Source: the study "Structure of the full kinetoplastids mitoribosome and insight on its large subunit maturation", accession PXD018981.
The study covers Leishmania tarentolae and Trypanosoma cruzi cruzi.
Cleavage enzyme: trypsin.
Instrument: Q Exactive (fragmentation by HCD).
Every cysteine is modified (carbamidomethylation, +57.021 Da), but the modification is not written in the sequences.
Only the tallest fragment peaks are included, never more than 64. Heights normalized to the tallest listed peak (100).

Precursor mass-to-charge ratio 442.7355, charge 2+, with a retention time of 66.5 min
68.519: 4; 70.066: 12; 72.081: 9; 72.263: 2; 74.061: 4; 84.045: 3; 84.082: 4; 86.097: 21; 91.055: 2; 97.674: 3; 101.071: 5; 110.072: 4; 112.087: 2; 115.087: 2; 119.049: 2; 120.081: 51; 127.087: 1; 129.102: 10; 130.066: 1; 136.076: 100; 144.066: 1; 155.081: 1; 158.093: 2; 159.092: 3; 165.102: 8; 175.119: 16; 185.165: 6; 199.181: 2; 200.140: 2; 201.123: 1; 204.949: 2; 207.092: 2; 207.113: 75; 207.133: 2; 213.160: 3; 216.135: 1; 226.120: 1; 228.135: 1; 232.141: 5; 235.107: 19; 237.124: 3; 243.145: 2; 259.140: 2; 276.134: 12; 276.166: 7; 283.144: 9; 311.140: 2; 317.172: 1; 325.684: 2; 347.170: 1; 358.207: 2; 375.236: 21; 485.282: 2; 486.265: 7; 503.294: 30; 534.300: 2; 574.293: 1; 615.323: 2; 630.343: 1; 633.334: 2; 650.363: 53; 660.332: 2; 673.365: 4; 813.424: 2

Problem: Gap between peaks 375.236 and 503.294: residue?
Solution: Gap: 128.058 | Match: glutamine (Q) | Residue mass: 128.059

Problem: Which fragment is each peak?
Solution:
y1+ +R	175.12
y2+ +T	276.17
y3+ +V	375.24
y4+ +Q	503.29
y5+ +F	650.36
y5++	325.68
y6+ +Y	813.42
b2+ +AY	235.11
y1-NH3+	158.09
y2-NH3+	259.14
y3-NH3+	358.21
y4-H2O+	485.28
y4-NH3+	486.27
y4-H2O++	243.15
y5-NH3+	633.33
y5-NH3++	317.17
a2+	207.11
int QV-CO	200.14
int VT	201.12
int QV	228.14
int FQ	276.13
int YF-CO	283.14
int YF	311.14
immonium V	72.08
immonium T	74.06
immonium Q-NH3	84.05
immonium Q	101.07
immonium R-NH3	112.09
immonium F	120.08
immonium Y	136.08

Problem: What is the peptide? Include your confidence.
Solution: AYFQVTR
ID confidence: confident, 99%

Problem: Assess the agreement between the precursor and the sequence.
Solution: Error in ppm: +1.4 (calculated m/z 442.7349).